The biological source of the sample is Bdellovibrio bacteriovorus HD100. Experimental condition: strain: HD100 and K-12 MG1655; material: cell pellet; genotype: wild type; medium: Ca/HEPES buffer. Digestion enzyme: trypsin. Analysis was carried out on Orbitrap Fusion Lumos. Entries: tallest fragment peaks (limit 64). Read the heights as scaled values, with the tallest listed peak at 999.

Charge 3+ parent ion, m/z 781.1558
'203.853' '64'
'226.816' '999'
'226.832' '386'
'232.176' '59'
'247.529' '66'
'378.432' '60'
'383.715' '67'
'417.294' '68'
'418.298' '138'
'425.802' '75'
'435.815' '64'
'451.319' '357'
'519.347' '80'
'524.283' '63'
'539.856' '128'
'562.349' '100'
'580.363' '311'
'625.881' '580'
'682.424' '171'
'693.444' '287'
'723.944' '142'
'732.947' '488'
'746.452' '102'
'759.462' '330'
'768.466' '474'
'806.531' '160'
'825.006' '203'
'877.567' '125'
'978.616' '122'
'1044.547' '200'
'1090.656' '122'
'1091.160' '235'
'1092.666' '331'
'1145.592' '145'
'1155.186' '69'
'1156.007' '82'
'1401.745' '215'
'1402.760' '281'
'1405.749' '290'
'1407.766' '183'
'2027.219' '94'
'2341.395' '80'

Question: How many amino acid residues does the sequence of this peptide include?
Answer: It contains 13 residues.

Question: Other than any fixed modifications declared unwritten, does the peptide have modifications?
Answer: Yes, this peptide carries a TMTpro tag on the N-terminus, a TMTpro tag on K1 and a TMTpro tag on K13.

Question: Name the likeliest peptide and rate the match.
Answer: (+304.21)-K(+304.21)LVEGDLTALIEK(+304.21) [99%]

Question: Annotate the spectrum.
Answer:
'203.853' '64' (n/a)
'226.816' '999' (n/a)
'226.832' '386' (n/a)
'232.176' '59' (n/a)
'247.529' '66' (n/a)
'378.432' '60' (n/a)
'383.715' '67' (n/a)
'417.294' '68' (b2-NH3^2)
'418.298' '138' (n/a)
'425.802' '75' (b2^2)
'435.815' '64' (n/a)
'451.319' '357' (y1)
'519.347' '80' (n/a)
'524.283' '63' (n/a)
'539.856' '128' (b4^2)
'562.349' '100' (y2-H2O)
'580.363' '311' (y2)
'625.881' '580' (b6^2)
'682.424' '171' (b7^2)
'693.444' '287' (y3)
'723.944' '142' (b8-H2O^2)
'732.947' '488' (b8^2)
'746.452' '102' (n/a)
'759.462' '330' (b9-H2O^2)
'768.466' '474' (b9^2)
'806.531' '160' (y4)
'825.006' '203' (b10^2)
'877.567' '125' (y5)
'978.616' '122' (y6)
'1044.547' '200' (n/a)
'1090.656' '122' (n/a)
'1091.160' '235' (n/a)
'1092.666' '331' (n/a)
'1145.592' '145' (n/a)
'1155.186' '69' (n/a)
'1156.007' '82' (n/a)
'1401.745' '215' (n/a)
'1402.760' '281' (n/a)
'1405.749' '290' (n/a)
'1407.766' '183' (n/a)
'2027.219' '94' (n/a)
'2341.395' '80' (n/a)

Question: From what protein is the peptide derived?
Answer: methylated-DNA--[protein]-cysteine S-methyltransferase (ogt, Q6MQS1), residues 38 to 50.

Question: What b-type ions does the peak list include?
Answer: b2, b4, b6, b7, b8, b9 and b10.

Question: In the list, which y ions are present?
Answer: y1, y2, y3, y4, y5 and y6.